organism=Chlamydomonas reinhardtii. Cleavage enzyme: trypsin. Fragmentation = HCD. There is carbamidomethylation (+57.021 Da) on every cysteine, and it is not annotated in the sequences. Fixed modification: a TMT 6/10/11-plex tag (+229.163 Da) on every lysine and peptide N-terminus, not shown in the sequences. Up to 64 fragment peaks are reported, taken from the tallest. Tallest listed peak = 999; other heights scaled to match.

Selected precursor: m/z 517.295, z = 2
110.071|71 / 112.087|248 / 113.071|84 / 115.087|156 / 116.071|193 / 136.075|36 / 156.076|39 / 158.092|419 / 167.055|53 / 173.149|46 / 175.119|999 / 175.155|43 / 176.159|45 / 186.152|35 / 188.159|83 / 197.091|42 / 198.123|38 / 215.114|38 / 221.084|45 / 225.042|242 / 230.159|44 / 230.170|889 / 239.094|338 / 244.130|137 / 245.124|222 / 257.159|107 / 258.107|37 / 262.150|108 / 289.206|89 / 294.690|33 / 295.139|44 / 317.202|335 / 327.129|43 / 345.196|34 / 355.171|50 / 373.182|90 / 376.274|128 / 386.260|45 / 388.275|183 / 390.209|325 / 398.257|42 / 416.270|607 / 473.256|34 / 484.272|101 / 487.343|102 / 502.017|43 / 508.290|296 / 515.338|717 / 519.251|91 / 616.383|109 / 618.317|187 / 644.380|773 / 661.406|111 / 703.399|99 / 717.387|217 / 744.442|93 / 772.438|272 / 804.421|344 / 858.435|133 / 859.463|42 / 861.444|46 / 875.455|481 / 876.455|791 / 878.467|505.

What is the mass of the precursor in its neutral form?
Multiplying (m/z − 1.00728) by 2 gives a neutral mass of 1032.575 Da.

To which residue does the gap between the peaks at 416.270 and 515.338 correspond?
Observed difference: 99.068. Matching residue: valine (V). Residue mass: 99.068.

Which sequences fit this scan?
SVVEQSR (prob. 99%)

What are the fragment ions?
imm R-NH3 112.09 | y1-NH3 158.09 | y1 175.12 | tag ion 230.17 | y2-NH3 245.12 | internal EQ 258.11 | y2 262.15 | a1 289.21 | b1 317.20 | y3-NH3 373.18 | a2 388.28 | y3 390.21 | b2-H2O 398.26 | b2 416.27 | a3 487.34 | precursor-H2O 2+ 508.29 | b3 515.34 | y4 519.25 | a4 616.38 | y5 618.32 | b4 644.38 | y6 717.39 | a5 744.44 | b5 772.44 | b6 859.46

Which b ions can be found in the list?
b1, b2, b3, b4, b5 and b6.

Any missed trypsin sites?
No, none.

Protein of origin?
Cilia- and flagella-associated protein 54 (CFAP54, A8J666), residues 716 to 722; number of other genes with the same peptide: 1.

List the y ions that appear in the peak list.
y1, y2, y3, y4, y5 and y6.